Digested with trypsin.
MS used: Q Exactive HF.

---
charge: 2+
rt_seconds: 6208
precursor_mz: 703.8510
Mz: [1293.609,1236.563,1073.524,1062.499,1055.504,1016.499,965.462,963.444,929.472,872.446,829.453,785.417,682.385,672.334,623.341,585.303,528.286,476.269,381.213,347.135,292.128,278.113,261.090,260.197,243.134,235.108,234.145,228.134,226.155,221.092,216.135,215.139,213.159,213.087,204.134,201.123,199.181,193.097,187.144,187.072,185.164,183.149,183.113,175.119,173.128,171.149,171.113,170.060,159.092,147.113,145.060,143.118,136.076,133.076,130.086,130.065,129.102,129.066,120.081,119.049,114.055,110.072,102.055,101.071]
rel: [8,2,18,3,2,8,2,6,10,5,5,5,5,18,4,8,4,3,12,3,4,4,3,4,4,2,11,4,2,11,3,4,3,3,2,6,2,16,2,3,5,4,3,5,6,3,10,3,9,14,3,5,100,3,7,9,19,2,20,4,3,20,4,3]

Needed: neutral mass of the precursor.
Applying (m/z − 1.00728) × 2 yields 1405.687 Da.

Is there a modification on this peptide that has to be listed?
No modifications to list.

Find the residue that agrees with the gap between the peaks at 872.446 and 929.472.
The step is 57.026; glycine (G) has residue mass 57.021 and matches it.

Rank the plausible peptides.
{"IGYGSGSISGFFSK": "near certain"}

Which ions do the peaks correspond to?
136.076 = imm Y, 120.081 = imm F, 129.102 = y1-H2O, 672.334 = y6, 1073.524 = y11, 193.097 = int. GY-CO, 147.113 = y1, 381.213 = y3, 234.145 = y2, 221.092 = int. GY, 171.113 = b2, 929.472 = y9, 1016.499 = y10, 1293.609 = y13, 585.303 = y5, 130.086 = y1-NH3, 201.123 = int. SI, 173.128 = int. SI-CO, 872.446 = y8, 143.118 = a2, 785.417 = y7, 278.113 = int. GYG, 528.286 = y4, 292.128 = int. SGF, 183.113 = int. SI-H2O, 216.135 = y2-H2O, 145.060 = int. GS, 235.108 = int. FS

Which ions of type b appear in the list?
b2.